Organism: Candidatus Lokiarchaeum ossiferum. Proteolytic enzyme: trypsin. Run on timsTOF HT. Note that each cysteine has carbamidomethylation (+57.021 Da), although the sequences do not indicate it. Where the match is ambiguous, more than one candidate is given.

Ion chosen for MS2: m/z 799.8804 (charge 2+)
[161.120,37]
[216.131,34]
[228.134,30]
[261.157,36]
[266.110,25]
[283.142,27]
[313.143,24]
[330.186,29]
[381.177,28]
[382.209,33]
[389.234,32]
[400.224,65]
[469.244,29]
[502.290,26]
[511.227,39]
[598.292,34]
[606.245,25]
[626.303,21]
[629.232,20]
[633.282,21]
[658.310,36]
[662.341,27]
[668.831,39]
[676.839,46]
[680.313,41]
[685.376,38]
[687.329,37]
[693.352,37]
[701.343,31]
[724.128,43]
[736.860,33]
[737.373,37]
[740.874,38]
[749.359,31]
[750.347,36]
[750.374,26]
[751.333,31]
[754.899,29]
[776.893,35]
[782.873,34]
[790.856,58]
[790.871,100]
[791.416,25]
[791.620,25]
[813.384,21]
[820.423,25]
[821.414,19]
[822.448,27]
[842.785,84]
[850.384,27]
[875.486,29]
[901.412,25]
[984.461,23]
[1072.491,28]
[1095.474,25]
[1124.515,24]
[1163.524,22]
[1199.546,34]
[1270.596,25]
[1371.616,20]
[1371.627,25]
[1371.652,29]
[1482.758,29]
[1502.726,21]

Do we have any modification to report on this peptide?
No modifications to list.

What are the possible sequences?
VQTASEYASGESIEK
Estimated probability: 99%

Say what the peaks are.
y3 at 389.234, y6 at 662.341, y7 at 749.359, y11 at 1199.546, y12 at 1270.596, y13 at 1371.627, y14++ at 750.347, b2 at 228.134, b4 at 400.224, b8 at 850.384, y10-NH3 at 1095.474, b4-H2O at 382.209, b5-H2O at 469.244, b6-H2O at 598.292, prec-H2O++ at 790.871

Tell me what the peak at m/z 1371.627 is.
Ion: y13. m/z: 1371.627. Corresponds to the last 13 residues (TASEYASGESIEK), charge 1+.

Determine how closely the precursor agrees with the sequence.
-0.6 ppm, based on a calculated m/z of 799.8808.